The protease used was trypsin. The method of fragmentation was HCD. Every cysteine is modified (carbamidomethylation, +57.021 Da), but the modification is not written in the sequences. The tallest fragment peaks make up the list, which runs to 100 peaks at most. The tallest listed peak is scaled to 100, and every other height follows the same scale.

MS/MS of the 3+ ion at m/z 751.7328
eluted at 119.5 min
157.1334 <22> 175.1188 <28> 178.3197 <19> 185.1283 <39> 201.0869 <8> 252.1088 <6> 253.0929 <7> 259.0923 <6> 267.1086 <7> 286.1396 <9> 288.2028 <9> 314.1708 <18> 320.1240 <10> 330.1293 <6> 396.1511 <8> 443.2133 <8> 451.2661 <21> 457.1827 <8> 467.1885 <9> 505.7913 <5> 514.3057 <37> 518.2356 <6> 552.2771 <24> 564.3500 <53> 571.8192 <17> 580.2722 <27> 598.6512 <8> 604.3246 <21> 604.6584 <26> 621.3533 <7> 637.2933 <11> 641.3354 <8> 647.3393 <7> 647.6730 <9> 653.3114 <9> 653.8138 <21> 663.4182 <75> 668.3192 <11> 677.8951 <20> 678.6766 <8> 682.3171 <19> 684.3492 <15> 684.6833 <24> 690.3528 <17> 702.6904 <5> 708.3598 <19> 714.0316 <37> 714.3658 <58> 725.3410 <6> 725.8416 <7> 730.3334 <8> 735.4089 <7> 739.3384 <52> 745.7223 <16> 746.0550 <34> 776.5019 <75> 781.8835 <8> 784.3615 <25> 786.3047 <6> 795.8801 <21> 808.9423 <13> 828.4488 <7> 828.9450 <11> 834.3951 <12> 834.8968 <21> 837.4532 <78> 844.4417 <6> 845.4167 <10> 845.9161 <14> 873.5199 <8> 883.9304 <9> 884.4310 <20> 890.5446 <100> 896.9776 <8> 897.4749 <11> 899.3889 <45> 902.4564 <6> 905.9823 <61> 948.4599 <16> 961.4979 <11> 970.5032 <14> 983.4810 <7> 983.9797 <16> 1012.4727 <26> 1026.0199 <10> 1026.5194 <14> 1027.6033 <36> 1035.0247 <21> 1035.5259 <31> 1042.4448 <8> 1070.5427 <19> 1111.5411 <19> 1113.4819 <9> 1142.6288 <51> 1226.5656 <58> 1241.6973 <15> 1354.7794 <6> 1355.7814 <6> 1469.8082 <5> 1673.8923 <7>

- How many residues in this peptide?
  It has 19 residues.

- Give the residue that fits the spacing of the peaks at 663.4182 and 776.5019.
  The two peaks differ by 113.0837; this matches leucine or isoleucine (L/I), residue mass 113.0841.

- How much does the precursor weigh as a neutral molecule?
  2252.177 Da [(m/z − 1.00728) × 3].

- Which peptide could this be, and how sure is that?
  IAEEHGFDLVDHNLVLYIR, high

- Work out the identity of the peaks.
  m/z 157.1334: a2
m/z 175.1188: y1
m/z 185.1283: b2
m/z 201.0869: internal AE
m/z 252.1088: internal HN
m/z 253.0929: internal DH
m/z 259.0923: internal EE
m/z 267.1086: internal EH
m/z 288.2028: y2
m/z 314.1708: b3
m/z 320.1240: internal GFD
m/z 330.1293: internal AEE
m/z 396.1511: internal EEH
m/z 443.2133: b4
m/z 451.2661: y3
m/z 457.1827: internal HGFD
m/z 467.1885: internal AEEH
m/z 505.7913: y8-NH3(2+)
m/z 514.3057: y8(2+)
m/z 552.2771: a5
m/z 564.3500: y4
m/z 571.8192: y9(2+)
m/z 580.2722: b5
m/z 621.3533: y10(2+)
m/z 637.2933: b6
m/z 647.3393: y16(3+)
m/z 647.6730: y16(3+) isotope
m/z 663.4182: y5
m/z 677.8951: y11(2+)
m/z 682.3171: b12(2+)
m/z 690.3528: y17(3+)
m/z 714.0316: y18(3+)
m/z 714.3658: y18(3+) isotope
m/z 730.3334: b13-H2O(2+)
m/z 735.4089: y12(2+)
m/z 739.3384: b13(2+)
m/z 745.7223: prec-H2O(3+)
m/z 746.0550: prec-NH3(3+)
m/z 776.5019: y6
m/z 784.3615: b7
m/z 795.8801: b14(2+)
m/z 808.9423: y13(2+)
m/z 828.4488: y14-H2O(2+)
m/z 828.9450: y14-NH3(2+)
m/z 837.4532: y14(2+)
m/z 845.4167: b15(2+)
m/z 845.9161: b15(2+) isotope
m/z 873.5199: y7-NH3
m/z 890.5446: y7
m/z 896.9776: y15-H2O(2+)
m/z 897.4749: y15-NH3(2+)
m/z 899.3889: b8
m/z 905.9823: y15(2+)
m/z 961.4979: y16-H2O(2+)
m/z 970.5032: y16(2+)
m/z 983.4810: b17(2+)
m/z 1012.4727: b9
m/z 1026.0199: y17-H2O(2+)
m/z 1026.5194: y17-NH3(2+)
m/z 1027.6033: y8
m/z 1035.0247: y17(2+)
m/z 1035.5259: y17(2+) isotope
m/z 1070.5427: y18(2+)
m/z 1111.5411: b10
m/z 1142.6288: y9
m/z 1226.5656: b11
m/z 1241.6973: y10
m/z 1354.7794: y11
m/z 1355.7814: y11 isotope
m/z 1469.8082: y12
m/z 1673.8923: y14